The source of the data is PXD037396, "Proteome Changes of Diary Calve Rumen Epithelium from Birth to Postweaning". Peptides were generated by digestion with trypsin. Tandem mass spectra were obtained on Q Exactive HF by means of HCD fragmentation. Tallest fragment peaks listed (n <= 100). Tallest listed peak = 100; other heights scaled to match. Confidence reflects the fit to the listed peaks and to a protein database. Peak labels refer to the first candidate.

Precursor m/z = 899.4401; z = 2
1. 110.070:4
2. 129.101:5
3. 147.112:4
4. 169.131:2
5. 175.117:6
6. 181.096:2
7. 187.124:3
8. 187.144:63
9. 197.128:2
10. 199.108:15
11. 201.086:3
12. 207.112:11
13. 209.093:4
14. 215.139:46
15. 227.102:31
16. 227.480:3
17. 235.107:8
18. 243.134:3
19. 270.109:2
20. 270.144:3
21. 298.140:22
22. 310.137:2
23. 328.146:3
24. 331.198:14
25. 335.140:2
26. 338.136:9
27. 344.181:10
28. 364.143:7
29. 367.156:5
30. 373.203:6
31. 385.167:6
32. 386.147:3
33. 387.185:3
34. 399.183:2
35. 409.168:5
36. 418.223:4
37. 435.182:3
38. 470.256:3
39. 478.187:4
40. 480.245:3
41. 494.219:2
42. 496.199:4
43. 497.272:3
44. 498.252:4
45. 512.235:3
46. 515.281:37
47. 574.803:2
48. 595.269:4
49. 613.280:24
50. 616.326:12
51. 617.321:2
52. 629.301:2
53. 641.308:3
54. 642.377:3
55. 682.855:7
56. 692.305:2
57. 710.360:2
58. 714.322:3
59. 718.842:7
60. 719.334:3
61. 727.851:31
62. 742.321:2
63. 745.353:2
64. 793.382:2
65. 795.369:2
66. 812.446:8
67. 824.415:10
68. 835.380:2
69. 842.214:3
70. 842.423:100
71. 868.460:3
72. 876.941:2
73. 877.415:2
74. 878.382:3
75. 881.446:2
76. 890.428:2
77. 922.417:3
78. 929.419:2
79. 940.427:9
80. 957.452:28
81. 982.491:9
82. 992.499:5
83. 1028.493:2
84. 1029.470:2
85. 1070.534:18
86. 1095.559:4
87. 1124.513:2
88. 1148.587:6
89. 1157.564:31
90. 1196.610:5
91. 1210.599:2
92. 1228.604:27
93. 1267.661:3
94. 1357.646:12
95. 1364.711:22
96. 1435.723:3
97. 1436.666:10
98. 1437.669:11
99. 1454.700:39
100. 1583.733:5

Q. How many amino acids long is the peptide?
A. Number of residues: 17.

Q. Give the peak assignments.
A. 147.112 is y1 +K, 331.198 is y3 +PS, 515.281 is y5 +PS, 616.326 is y6 +T, 842.423 is y8 +PE, 957.452 is y9 +D, 1070.534 is y10 +L, 1157.564 is y11 +S, 1228.604 is y12 +A, 1357.646 is y13 +E, 1454.700 is y14 +P, 727.851 is y14++, 1583.733 is y15 +E, 215.139 is b2 +TL, 344.181 is b3 +E, 641.308 is b6 +PEA, 129.101 is y1-H2O, 497.272 is y5-H2O, 498.252 is y5-NH3, 824.415 is y8-H2O, 940.427 is y9-NH3, 1210.599 is y12-H2O, 1437.669 is y14-NH3, 718.842 is y14-H2O++, 719.334 is y14-NH3++, 197.128 is b2-H2O, 187.144 is a2, 890.428 is parent-H2O++, 181.096 is internal TP-H2O, 199.108 is internal TP, 201.086 is internal EA, 209.093 is internal EP-H2O, 227.102 is internal EP, 243.134 is internal LE, 298.140 is internal PEA, 387.185 is internal ASLD, 512.235 is internal PETPS, 613.280 is internal PEASLD

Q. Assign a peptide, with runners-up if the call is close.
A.
- TLEPEASLDPETPSPSK	0.99

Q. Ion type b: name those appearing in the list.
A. b2, b3 and b6.

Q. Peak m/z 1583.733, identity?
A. Ion: y15. m/z: 1583.733. Corresponds to the last 15 residues (EPEASLDPETPSPSK), charge 1+.